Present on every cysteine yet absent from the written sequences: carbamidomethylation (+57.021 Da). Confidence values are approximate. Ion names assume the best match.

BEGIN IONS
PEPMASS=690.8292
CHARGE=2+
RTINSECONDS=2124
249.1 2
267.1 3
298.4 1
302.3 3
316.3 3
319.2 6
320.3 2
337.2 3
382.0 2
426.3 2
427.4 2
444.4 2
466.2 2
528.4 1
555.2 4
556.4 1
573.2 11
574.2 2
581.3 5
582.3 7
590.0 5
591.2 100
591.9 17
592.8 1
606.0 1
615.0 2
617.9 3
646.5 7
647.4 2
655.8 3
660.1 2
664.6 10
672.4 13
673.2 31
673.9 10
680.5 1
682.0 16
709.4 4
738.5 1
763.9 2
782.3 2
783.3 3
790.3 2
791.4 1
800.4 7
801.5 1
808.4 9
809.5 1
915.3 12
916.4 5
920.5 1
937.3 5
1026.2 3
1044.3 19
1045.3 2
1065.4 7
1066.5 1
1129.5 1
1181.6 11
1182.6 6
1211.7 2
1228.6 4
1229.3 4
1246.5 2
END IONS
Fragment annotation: [(316.3, "y2+"), (319.2, "b3-H2O+"), (337.2, "b3+"), (426.3, "y3-H2O+"), (444.4, "y3+"), (466.2, "b4+"), (555.2, "y4-H2O+"), (573.2, "y4+"), (574.2, "y4+ isotope"), (581.3, "b5+"), (591.2, "y9++"), (672.4, "y5+"), (682.0, "precursor-H2O++"), (709.4, "b6+"), (782.3, "y6-H2O+"), (783.3, "y6-NH3+"), (800.4, "y6+"), (801.5, "y6+ isotope"), (808.4, "b7+"), (809.5, "b7+ isotope"), (915.3, "y7+"), (916.4, "y7+ isotope"), (937.3, "b8+"), (1044.3, "y8+"), (1045.3, "y8+ isotope"), (1065.4, "b9+"), (1066.5, "b9+ isotope"), (1181.6, "y9+"), (1182.6, "y9+ isotope"), (1228.6, "b10+")]
Leading candidate: AQHEDQVEQYK[+6.0201]
Probability correct: 0.99
Modified residues: a heavy SILAC label on K11 | Formula: C52[13C]6H87N17O22 | Precursor error: +1.9 ppm | Bonds covered: 9 of 10 | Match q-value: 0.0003 | Precursor neutral mass: 1379.644 Da | Order not fixed by the main ion series: A1-Q2

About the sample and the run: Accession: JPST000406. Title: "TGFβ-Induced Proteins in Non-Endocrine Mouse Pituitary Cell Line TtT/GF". organism=Mus musculus. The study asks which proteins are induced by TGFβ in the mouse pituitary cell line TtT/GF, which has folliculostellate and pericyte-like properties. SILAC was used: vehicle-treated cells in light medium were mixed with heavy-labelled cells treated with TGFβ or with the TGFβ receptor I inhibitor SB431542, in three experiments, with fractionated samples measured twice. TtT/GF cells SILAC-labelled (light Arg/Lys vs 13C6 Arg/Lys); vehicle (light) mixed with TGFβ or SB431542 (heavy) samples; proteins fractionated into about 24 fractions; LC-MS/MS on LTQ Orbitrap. Conditions of this sample: strain: TtT/GF; material: cultured cells; silac mix: vehicle (light) and SB431542 TGFβ receptor I inhibitor (heavy); fraction: fraction 5. Proteolysis: trypsin. Instrument | LTQ Orbitrap. Fragment tolerance: 0.5 m/z.